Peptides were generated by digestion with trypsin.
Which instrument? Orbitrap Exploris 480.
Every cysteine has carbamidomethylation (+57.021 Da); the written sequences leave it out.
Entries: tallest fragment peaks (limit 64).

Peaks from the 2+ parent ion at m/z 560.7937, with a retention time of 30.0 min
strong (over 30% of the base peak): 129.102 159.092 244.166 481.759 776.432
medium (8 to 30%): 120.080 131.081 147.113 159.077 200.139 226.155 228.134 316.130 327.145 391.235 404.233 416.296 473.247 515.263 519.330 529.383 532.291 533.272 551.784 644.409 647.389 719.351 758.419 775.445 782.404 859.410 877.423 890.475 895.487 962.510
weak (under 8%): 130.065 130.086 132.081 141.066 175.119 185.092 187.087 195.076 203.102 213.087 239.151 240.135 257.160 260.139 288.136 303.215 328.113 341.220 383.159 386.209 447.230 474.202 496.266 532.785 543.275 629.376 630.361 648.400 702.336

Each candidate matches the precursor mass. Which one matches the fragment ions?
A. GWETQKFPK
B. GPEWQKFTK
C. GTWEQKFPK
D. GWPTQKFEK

Answer: C
Matched b and y ions: 8 for A, 2 for B, 11 for C and 2 for D.

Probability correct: 0.99
Ion assignments: 159.092 = Imm-W | 244.166 = y2 | 776.432 = y6 | 129.102 = y1-H2O | 481.759 = y7++ | 147.113 = y1 | 131.081 = a2 | 551.784 = precursor-H2O++ | 962.510 = y7 | 391.235 = y3 | 877.423 = b7 | 647.389 = y5 | 533.272 = internal EQKF | 159.077 = b2 | 327.145 = b3-H2O | 473.247 = y7-NH3++ | 226.155 = y2-H2O | 316.130 = internal WE | 859.410 = b7-H2O | 404.233 = internal QKF | 758.419 = y6-H2O | 519.330 = y4 | 120.080 = Imm-F | 130.086 = y1-NH3 | 288.136 = internal TW | 260.139 = internal TW-CO | 630.361 = y5-NH3 | 257.160 = internal QK | 474.202 = b4 | 141.066 = b2-H2O
Likely co-fragmented peptide: ETDMDIIRK (2+, m/z 560.79): 303.215 = y2 | 416.296 = y3 | 529.383 = y4 | 644.409 = y5 | 890.475 = y7